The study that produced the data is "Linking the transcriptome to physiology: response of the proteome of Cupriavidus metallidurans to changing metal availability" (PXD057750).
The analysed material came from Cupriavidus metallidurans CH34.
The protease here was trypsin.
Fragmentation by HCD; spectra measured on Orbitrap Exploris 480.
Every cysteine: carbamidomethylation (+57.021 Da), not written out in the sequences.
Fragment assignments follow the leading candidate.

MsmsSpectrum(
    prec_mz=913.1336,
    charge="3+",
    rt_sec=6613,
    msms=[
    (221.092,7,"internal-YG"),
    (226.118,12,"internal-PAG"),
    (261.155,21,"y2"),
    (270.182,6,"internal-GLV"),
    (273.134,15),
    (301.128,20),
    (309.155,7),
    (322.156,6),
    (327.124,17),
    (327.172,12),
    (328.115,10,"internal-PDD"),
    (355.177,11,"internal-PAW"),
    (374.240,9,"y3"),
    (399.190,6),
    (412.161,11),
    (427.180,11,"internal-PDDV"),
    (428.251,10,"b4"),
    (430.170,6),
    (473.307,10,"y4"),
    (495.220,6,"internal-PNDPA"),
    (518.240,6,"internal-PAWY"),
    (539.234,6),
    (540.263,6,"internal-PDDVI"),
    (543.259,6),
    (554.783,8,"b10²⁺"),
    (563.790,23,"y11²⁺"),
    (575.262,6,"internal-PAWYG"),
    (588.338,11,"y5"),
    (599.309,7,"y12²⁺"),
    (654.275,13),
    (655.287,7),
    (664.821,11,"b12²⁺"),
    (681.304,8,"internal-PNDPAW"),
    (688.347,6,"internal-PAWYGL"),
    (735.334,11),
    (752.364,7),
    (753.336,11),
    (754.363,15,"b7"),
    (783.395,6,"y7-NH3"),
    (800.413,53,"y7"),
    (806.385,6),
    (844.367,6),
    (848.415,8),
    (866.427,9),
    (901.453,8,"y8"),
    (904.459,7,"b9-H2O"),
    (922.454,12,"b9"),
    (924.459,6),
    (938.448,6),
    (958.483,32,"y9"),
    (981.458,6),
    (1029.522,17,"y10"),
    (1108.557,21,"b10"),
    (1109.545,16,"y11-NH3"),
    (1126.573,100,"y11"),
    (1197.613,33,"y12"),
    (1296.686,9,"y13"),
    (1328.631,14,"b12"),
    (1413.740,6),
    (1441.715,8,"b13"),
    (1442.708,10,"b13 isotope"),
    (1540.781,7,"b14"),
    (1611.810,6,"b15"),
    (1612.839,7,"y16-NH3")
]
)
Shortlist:
1. GLKEPNDPAWYGLVAPAGTPDDVINK | confident
Elemental formula: C124H189N31O39
Mass error: +1.1 ppm
Cleavages seen: 16 of 25
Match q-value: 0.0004
Protein: Extra-cytoplasmic Solute Receptor protein (bug, Q1LR19)
Organism: Cupriavidus metallidurans
Observed mass: 2736.379 Da
Order not fixed by the main ion series: G1-E4, P5-D7, P8-A9, Y11-G12, P20-D21, N25-K26